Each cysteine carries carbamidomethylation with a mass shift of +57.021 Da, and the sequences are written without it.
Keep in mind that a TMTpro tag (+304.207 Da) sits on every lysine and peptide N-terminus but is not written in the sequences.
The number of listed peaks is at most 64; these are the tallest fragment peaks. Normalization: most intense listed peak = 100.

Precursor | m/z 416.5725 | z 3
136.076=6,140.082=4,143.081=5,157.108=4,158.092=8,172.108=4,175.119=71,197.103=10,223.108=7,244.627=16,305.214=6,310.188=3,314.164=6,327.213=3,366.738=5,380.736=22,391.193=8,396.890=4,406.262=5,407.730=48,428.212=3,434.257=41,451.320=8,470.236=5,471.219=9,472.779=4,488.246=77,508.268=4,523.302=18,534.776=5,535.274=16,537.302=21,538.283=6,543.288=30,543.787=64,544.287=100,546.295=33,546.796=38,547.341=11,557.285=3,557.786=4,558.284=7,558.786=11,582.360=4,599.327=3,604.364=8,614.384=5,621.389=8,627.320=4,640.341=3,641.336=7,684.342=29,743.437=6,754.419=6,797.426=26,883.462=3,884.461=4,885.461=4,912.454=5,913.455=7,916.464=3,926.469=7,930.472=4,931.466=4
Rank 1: ELGRPSER
P(correct): 99%
Calculated monoisotopic mass: 1246.6954 Da | Intensity explained: 48% | Backbone bonds with an ion: 7 of 7 | Source protein: Myotubularin-related protein 5 (Sbf1, Q6ZPE2) | Residues: 1663-1670 | Organism: Mus musculus | Measured neutral mass: 1246.696 Da | Termini: one end was not made by the enzyme | Order not fixed by the main ion series: none
Ion assignments:
175.119  y1
391.193  y3
488.246  y4
244.627  y4(2+)
407.730  y7(2+)
434.257  b1
547.341  b2
604.364  b3
380.736  b4(2+)
472.779  b6(2+)
537.302  b7(2+)
157.108  y1-H2O
158.092  y1-NH3
470.236  y4-H2O
471.219  y4-NH3
627.320  y5-NH3
314.164  y5-NH3(2+)
684.342  y6-NH3
797.426  y7-NH3
743.437  b4-NH3
406.262  a1
327.213  internal-LGR
305.214  cleaved tag

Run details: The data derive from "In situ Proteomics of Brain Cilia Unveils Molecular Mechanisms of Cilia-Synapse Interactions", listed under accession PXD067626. Taxonomy: Mus musculus. Sample details: extract: streptavidin-enriched biotinylated proteins; fraction: fraction 3. The proteins were cleaved with trypsin. The peptide ions were fragmented by HCD.